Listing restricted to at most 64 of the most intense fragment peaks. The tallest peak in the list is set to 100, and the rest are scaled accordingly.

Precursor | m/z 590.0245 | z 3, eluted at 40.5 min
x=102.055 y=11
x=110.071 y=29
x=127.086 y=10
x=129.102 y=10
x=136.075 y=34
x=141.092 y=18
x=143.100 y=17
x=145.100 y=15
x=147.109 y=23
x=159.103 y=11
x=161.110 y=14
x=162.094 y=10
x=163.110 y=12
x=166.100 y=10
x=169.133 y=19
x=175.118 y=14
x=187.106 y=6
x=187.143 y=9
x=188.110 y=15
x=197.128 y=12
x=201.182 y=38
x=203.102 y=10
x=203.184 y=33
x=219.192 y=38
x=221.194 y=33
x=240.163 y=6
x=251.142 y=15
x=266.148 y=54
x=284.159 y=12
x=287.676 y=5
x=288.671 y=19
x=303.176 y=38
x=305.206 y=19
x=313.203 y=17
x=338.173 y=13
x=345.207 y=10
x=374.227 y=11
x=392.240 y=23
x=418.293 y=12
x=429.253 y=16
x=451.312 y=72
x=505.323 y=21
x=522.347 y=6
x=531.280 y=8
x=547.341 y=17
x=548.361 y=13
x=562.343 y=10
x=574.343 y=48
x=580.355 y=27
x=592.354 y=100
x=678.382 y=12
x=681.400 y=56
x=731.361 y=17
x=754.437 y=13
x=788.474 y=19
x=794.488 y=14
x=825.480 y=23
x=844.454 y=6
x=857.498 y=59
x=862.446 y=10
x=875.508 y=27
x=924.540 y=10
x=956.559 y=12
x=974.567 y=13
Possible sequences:
1. [+304.2054]-SLSPVSVITEK[+304.2054] (confidence 99%)
Mass error: -4.9 ppm
Source protein: Enteropeptidase (Tmprss15, A0A0V1FWX8)
Residues: 536-546
Species: Trichinella pseudospiralis
Observed mass: 1767.052 Da
Order not shown by the fragments: P4-V5
Fragment assignments:
102.055  imm(E)
266.148  int. SPV-H2O
284.159  int. SPV
305.206  cleaved tag
392.240  b1
451.312  y1
505.323  b2
562.343  y2-H2O
574.343  b3-H2O
580.355  y2
592.354  b3
681.400  y3
788.474  b5
794.488  y4
857.498  b6-H2O
875.508  b6
956.559  b7-H2O
974.567  b7

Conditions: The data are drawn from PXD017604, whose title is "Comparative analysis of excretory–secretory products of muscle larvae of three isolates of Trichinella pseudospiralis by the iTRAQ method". Sample from Trichinella pseudospiralis. The sample: material: excretory-secretory products of muscle larvae; time: muscle larva stage; isolates mixed: USA, Australia, Russia (2 channels each). The peptides result from digestion with trypsin. Note that the instrument was Q Exactive.